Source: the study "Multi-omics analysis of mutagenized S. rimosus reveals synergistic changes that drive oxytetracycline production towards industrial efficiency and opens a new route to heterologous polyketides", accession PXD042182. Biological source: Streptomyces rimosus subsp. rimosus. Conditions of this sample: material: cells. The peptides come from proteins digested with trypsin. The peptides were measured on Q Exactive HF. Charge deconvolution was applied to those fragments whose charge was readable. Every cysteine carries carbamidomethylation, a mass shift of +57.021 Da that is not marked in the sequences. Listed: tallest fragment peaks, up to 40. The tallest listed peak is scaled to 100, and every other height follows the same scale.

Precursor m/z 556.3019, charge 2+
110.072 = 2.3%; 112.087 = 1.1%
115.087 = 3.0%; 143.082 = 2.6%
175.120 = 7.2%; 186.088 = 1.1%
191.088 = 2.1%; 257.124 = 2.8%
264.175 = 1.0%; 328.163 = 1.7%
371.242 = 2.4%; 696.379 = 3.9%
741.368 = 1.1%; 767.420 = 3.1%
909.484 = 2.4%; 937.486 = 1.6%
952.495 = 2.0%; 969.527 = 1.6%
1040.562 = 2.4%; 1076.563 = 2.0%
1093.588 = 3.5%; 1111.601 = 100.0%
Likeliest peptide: AAGGAAGERPVR, 0.99
Calculated monoisotopic mass: 1110.5894 Da
Explained intensity: 91%
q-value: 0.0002
Protein: NADH-quinone oxidoreductase subunit C 1 (nuoC2, A0ABY3Z3F1)
Measured neutral mass: 1110.589 Da
Order not shown by the fragments: A6-R9, P10-V11
Explained peaks:
  112.087 imm(R-NH3)
  115.087 a2
  143.082 b2
  175.120 y1
  186.088 AGG internal
  257.124 b4
  328.163 b5
  371.242 y3
  696.379 y6-NH3
  741.368 b9
  767.420 y7-NH3
  937.486 b11
  952.495 y10-NH3
  969.527 y10
  1040.562 y11
  1111.601 precursor